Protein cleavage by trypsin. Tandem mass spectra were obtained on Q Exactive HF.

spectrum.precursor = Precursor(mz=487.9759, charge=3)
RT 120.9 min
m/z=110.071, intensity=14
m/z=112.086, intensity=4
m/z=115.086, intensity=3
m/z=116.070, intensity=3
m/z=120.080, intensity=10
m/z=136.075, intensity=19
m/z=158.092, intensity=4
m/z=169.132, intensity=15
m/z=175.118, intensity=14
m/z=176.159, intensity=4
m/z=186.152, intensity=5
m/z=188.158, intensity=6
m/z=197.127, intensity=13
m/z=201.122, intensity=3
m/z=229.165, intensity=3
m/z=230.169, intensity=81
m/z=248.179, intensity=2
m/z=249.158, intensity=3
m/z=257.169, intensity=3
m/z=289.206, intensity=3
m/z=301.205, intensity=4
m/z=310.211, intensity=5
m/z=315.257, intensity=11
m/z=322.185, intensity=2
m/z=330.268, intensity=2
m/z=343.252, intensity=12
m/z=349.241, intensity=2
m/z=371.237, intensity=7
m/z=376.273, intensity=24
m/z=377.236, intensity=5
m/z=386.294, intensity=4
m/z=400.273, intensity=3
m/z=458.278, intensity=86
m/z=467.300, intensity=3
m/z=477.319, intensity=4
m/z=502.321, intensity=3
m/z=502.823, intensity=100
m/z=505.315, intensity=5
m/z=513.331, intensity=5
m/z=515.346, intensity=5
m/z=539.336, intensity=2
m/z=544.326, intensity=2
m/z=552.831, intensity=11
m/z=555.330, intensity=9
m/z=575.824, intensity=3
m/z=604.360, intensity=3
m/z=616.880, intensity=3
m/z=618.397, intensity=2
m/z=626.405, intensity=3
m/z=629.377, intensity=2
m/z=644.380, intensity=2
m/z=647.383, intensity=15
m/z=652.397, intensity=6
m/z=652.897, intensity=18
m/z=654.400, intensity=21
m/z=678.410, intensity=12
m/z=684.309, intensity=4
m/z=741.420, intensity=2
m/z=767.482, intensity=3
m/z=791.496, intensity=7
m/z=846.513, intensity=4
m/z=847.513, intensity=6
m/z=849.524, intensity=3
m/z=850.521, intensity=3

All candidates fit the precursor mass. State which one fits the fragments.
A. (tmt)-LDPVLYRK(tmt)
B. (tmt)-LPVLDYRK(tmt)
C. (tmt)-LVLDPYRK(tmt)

A ((tmt)-LDPVLYRK(tmt)).

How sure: very high
Fragment assignments: y(6)^2 502.823 | b(2) 458.278 | whole tag 230.169 | y(1) 376.273 | b(4) 654.400 | Y immonium 136.075 | int(PV-28) 169.132 | int(PV) 197.127 | y(3)-17 678.410 | b(1) 343.252 | a(1) 315.257 | b(3) 555.330 | y(4)-17 791.496 | int(PVL) 310.211 | y(2)-17 515.346 | R-17 immonium 112.086 | b(5) 767.482 | a(4) 626.405 | int(PVLYR) 629.377